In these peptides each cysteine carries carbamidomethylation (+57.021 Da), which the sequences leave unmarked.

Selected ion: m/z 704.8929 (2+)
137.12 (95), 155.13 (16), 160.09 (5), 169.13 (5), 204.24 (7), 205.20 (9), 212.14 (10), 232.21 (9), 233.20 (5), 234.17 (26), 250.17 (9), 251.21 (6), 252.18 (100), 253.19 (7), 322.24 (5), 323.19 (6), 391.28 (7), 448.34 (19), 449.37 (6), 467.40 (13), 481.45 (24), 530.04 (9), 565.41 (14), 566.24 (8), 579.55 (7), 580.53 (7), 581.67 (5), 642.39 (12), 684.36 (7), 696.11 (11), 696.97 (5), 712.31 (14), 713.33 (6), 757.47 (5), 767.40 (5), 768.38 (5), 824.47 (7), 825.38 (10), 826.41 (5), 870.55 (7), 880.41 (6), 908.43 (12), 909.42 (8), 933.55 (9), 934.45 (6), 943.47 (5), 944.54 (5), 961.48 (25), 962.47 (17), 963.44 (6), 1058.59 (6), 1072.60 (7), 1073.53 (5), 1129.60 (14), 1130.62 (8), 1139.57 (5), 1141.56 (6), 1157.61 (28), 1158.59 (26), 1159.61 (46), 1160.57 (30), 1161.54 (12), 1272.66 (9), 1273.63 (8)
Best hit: K[+8.0142]ISSDLDGHPVPK[+8.0142]
Posterior probability: 99%
PTMs: a heavy SILAC label on K1 and a heavy SILAC label on K13; Chemical formula: C49[13C]12H101N13[15N]4O20; Error: +1.4 ppm; Neutral mass: 1407.771 Da; Stretches of unproven order: S4-D5
Fragment annotation: 137.12 (y1-H2O); 155.13 (y1); 232.21 (b2-H2O); 234.17 (y2-H2O); 250.17 (b2); 252.18 (y2); 448.34 (y4); 449.37 (y4+i); 481.45 (b9²⁺); 530.04 (b10²⁺); 642.39 (y6); 696.11 (precursor-H2O²⁺); 757.47 (y7); 767.40 (b7); 824.47 (b8); 870.55 (y8); 943.47 (b9-H2O); 961.48 (b9); 962.47 (b9+i); 1058.59 (b10); 1072.60 (y10); 1073.53 (y10+i); 1129.60 (a11); 1139.57 (b11-H2O); 1141.56 (y11-H2O); 1157.61 (b11); 1159.61 (y11); 1160.57 (y11+i); 1272.66 (y12); 1273.63 (y12+i)

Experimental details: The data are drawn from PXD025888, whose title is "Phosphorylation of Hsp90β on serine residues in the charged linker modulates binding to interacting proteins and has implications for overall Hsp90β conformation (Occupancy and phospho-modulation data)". This sample is of Homo sapiens origin. Mass spectrometer used: Orbitrap Fusion. Fragment tolerance: 0.5 m/z.